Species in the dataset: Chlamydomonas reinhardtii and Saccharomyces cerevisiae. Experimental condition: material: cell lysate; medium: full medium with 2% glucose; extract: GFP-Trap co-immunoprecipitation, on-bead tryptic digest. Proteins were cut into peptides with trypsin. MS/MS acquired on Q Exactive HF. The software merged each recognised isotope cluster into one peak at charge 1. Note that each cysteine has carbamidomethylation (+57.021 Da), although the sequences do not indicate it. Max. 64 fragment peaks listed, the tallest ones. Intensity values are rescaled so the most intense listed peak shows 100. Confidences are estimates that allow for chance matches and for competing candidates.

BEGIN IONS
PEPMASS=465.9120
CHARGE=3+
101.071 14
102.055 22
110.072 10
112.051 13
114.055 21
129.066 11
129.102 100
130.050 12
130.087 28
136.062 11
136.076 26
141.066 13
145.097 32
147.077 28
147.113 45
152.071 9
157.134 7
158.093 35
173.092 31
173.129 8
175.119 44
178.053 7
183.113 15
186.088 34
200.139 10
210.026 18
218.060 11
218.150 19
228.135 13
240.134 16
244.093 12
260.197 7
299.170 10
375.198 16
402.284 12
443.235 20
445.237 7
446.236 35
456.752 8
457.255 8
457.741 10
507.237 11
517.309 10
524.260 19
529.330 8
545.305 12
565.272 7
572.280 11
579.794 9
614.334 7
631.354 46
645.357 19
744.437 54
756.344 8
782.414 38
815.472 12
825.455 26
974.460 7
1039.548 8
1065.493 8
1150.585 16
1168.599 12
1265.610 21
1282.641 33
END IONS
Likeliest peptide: LNEEKHANELAK
Match probability: 0.99
Could also be: n/a
PTMs: none | Molecular formula: C59H98N18O21 | Monoisotopic mass: 1394.7154 Da | Intensity explained: 33% | From protein: Cysteine--tRNA ligase (YNL247W, P53852) | Position in protein: 675-686 | Protein's organism: Saccharomyces cerevisiae | Measured neutral mass: 1394.714 Da
Labelled peaks:
m/z 147.113: y1 +K
m/z 218.150: y2 +A
m/z 645.357: y6
m/z 782.414: y7 +H
m/z 1039.548: y9 +EK
m/z 1168.599: y10 +E
m/z 1282.641: y11 +N
m/z 228.135: b2 +LN
m/z 1065.493: b9
m/z 129.102: y1-H2O
m/z 130.087: y1-NH3
m/z 1150.585: y10-H2O
m/z 1265.610: y11-NH3
m/z 200.139: a2
m/z 102.055: imm(E)
m/z 110.072: imm(H)